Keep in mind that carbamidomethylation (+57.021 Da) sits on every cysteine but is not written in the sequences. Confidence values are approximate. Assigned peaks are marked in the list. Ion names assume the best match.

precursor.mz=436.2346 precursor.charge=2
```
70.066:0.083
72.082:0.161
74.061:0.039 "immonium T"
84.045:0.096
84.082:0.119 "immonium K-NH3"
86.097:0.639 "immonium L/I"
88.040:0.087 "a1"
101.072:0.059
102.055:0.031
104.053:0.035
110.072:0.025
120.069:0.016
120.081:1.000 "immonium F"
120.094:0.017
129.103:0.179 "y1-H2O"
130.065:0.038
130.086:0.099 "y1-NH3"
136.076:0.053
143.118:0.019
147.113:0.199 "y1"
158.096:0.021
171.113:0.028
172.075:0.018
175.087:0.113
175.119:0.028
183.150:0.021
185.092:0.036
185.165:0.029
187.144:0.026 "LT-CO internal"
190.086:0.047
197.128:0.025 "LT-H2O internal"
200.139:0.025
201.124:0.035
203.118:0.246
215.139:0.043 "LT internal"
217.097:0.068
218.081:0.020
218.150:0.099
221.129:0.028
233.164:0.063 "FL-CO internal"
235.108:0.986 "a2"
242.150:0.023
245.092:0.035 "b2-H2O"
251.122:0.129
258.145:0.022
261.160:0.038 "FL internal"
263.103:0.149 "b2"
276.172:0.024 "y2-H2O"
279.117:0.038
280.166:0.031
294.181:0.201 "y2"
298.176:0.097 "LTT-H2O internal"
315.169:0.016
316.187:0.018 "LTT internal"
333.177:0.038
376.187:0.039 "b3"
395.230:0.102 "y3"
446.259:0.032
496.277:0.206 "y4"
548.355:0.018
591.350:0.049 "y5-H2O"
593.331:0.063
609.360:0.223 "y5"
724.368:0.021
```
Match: DFLTTFK - 0.99
Theoretical neutral mass: 870.4487 Da
Error: +6.8 ppm
Matched intensity: 71%
Precursor neutral mass: 870.455 Da

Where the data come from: Enzymatic digestion was performed using trypsin. Fragmentation: HCD.